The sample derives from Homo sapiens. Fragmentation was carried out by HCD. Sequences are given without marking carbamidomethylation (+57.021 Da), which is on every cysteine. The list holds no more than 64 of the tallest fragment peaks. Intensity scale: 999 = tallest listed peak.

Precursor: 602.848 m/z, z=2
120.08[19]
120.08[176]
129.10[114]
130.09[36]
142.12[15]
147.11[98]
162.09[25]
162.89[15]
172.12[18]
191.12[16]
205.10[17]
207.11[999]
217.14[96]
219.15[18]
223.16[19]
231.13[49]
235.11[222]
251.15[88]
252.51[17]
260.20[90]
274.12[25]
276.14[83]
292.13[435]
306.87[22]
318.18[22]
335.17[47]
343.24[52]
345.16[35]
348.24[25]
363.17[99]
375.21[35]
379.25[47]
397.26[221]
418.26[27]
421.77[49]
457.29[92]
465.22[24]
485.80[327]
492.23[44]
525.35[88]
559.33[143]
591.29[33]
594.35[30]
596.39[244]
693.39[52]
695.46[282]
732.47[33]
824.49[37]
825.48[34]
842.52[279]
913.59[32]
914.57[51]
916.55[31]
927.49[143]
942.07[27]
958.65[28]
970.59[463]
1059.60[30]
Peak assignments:
y1 +K 147.11
y2 +L 260.20
y3 +H 397.26
y4 +K 525.35
y5 +A 596.39
y6 +V 695.46
y6++ 348.24
y7 +F 842.52
y7++ 421.77
y8++ +A 457.29
y9 +G 970.59
y9++ 485.80
y10++ +F 559.33
b2 +SF 235.11
b3 +G 292.13
b4 +A 363.17
y1-H2O 129.10
y1-NH3 130.09
y3-H2O 379.25
b3-H2O 274.12
b4-H2O 345.16
b5-H2O 492.23
b6-H2O 591.29
b9-H2O 927.49
a2 207.11
a4 335.17
int(FG) 205.10
int(HL-CO) 223.16
int(HL) 251.15
int(FGA) 276.14
int(AFV) 318.18
int(GAFV) 375.21
imm F 120.08
Putative peptide: SFGAFVAKHLK
Estimated confidence: 99%
Molecular formula: C58H89N15O13
Monoisotopic mass: 1203.6764 Da
Explained intensity: 86%
Cleavages seen: 10 of 10
Protein: Induced myeloid leukemia cell differentiation protein Mcl-1 (MCL1, Q07820)
Location: 269-279
Protein's organism: Homo sapiens
Order not fixed by the main ion series: none